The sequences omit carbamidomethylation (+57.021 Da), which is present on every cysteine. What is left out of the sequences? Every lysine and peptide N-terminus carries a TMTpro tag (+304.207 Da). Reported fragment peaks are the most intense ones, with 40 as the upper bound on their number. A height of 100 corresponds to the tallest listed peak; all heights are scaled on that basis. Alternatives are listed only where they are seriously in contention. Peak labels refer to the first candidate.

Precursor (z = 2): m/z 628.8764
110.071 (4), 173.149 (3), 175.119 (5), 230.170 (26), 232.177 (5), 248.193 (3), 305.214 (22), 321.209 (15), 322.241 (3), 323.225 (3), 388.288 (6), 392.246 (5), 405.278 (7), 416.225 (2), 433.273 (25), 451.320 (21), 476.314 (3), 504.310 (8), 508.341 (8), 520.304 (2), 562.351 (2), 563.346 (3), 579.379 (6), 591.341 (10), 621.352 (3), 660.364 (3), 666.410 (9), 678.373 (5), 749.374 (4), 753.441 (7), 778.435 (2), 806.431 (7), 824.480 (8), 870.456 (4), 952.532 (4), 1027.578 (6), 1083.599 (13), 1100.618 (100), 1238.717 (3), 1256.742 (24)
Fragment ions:
y1	451.320
y3	579.379
y4	666.410
y6	824.480
b1	433.273
b3	591.341
b4	678.373
b6	806.431
y3-NH3	562.351
b4-H2O	660.364
a1	405.278
a3	563.346
a6	778.435
precursor	1256.742
cleaved tag	305.214
Putative peptide: QTGSGAK - 0.85
PTMs: only the fixed ones
Chemical formula: C41[13C]14H95N11[15N]4O17
Calculated mass: 1255.7381 Da
Matched intensity: 38%
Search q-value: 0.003
Protein: Serine/arginine-rich splicing factor 12 (Srsf12, Q8C8K3)
Taxon: Mus musculus
Measured neutral mass: 1255.738 Da
Residues the ladder does not order: T2-G3, G5-A6

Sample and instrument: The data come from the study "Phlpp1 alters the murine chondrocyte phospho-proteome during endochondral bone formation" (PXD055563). The sample under study is from Mus musculus. Conditions of this sample: material: chondrocytes; extract: total protein (unenriched); fraction: 05. The peptides result from digestion with trypsin. MS used: Orbitrap Fusion Lumos.